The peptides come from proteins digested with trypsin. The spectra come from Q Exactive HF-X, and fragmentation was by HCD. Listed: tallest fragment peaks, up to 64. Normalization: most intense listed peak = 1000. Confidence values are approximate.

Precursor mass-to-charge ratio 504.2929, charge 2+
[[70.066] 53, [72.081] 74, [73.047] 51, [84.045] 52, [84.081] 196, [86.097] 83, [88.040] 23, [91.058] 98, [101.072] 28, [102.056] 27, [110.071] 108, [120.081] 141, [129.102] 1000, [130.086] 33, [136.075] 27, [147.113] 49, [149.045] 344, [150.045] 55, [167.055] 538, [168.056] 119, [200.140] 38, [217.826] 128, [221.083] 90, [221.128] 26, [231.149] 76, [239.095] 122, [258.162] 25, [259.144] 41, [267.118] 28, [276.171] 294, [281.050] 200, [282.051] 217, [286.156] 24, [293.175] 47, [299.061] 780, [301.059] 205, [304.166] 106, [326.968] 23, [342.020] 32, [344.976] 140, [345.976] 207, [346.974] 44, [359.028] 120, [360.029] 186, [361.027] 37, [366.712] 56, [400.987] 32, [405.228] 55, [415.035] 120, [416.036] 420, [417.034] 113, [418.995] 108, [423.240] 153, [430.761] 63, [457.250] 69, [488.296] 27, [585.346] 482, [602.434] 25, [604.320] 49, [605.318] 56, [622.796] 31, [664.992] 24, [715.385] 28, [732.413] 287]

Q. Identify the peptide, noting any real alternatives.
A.
- FKFPGRQK (0.98)

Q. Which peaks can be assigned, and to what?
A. [(70.066, "imm. P"), (84.045, "imm. Q-NH3"), (84.081, "imm. K-NH3"), (101.072, "imm. Q"), (120.081, "imm. F"), (129.102, "y(1)-H2O"), (130.086, "y(1)-NH3"), (147.113, "y(1)"), (258.162, "b(2)-H2O"), (259.144, "b(2)-NH3"), (276.171, "b(2)"), (293.175, "y(5)^2"), (366.712, "y(6)^2"), (405.228, "b(3)-H2O"), (423.240, "b(3)"), (430.761, "y(7)^2"), (488.296, "y(4)"), (585.346, "y(5)"), (715.385, "y(6)-NH3"), (732.413, "y(6)")]

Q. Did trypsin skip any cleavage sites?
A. Missed cleavages: 2; C-terminal to K2 and R6.

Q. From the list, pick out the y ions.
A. y1, y4, y5, y6 and y7.